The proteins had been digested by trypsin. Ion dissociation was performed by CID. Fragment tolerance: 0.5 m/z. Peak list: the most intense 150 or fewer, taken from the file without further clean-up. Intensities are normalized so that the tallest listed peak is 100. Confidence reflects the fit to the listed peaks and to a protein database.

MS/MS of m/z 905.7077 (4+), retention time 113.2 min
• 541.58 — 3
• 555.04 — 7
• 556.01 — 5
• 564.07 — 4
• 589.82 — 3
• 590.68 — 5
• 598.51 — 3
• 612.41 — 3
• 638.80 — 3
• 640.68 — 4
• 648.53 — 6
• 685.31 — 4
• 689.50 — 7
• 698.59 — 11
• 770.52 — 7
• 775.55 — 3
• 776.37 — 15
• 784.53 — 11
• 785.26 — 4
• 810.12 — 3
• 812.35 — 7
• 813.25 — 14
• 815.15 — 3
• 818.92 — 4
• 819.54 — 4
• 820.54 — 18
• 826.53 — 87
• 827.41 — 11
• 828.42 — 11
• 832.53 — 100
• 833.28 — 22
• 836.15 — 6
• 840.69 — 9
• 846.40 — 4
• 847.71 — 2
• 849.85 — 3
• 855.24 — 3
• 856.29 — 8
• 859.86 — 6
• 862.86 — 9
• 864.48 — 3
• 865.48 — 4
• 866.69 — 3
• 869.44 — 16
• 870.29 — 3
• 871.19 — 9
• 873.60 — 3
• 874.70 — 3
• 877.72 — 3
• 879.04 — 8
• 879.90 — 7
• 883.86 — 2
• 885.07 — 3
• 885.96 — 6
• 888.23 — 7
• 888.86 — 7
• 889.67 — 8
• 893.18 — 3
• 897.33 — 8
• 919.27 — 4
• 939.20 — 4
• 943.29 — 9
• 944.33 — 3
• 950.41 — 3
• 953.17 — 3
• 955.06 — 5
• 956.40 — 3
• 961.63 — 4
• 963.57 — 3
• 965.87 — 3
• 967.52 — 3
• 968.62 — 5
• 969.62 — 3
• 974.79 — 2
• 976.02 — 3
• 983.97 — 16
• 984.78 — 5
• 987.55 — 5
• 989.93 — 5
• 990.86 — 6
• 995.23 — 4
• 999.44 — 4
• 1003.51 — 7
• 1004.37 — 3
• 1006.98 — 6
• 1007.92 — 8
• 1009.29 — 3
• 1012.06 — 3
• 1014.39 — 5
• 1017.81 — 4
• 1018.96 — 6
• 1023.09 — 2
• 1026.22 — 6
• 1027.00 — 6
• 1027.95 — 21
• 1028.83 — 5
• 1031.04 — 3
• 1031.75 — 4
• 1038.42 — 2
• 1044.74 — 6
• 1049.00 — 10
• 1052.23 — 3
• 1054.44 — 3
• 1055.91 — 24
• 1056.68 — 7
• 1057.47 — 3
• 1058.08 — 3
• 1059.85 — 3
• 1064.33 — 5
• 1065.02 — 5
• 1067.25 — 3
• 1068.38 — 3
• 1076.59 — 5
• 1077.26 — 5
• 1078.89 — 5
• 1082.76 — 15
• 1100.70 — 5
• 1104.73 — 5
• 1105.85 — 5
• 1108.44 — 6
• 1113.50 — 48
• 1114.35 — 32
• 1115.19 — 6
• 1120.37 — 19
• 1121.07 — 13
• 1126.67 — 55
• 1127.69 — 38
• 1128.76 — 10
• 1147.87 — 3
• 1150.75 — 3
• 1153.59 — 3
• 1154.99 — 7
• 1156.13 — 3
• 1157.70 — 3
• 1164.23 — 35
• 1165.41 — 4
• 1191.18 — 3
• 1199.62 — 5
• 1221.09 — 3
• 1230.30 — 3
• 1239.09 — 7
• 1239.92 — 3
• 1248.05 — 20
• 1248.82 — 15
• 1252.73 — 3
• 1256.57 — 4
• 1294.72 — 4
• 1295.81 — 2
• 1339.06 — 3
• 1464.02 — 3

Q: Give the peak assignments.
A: 983.97 -> y15++, 1055.91 -> y17++, 1113.50 -> y18++, 832.53 -> y21+++, 1126.67 -> b10, 1294.72 -> b12, 698.59 -> b13++, 784.53 -> b15++, 1027.95 -> b21++, 1120.37 -> b22++ or y29+++, 1127.69 -> b10 iso1, 1295.81 -> b12 iso1

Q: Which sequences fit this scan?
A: YVLTGRYDSAPATDGSGTALGWTVAWK(+229.16)NNYR
Chance of being right: 0.99
Close rivals: -

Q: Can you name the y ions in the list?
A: y15, y17, y18 and y21.

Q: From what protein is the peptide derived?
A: Streptavidin (P22629, Streptomyces avidinii), residues 78 to 108.